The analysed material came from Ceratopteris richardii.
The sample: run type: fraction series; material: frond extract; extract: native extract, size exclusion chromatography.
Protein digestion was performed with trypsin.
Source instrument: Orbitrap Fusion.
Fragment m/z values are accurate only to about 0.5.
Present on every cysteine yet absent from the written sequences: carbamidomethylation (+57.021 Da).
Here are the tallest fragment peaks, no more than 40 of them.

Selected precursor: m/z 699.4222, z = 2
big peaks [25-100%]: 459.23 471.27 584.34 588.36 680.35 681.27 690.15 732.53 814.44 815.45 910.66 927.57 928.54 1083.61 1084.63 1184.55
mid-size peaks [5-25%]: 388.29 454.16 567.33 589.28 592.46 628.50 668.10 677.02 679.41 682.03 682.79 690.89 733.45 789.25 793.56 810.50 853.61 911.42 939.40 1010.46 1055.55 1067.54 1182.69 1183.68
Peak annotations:
| m/z | ion |
|---|---|
| 388.29 | y4 |
| 459.23 | y5 |
| 588.36 | y6 |
| 814.44 | y8 |
| 927.57 | y9 |
| 1083.61 | y11 |
| 1182.69 | y12 |
| 471.27 | b5 |
| 584.34 | b6 |
| 810.50 | b8 |
| 939.40 | b9 |
| 1010.46 | b10 |
| 1067.54 | b11 |
| 454.16 | b5-NH3 |
| 567.33 | b6-NH3 |
| 679.41 | b7-H2O |
| 680.35 | b7-NH3 |
| 793.56 | b8-NH3 |
| 589.28 | y6 13C |
| 815.45 | y8 13C |
| 928.54 | y9 13C |
| 1084.63 | y11 13C |
Candidates:
  TNVGVLLLEAGLAK, probability 0.99
PTMs: none
Elemental formula: C63H112N16O19
Precursor mass error: +0.6 ppm
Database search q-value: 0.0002
Species: Ceratopteris richardii
Observed mass: 1396.830 Da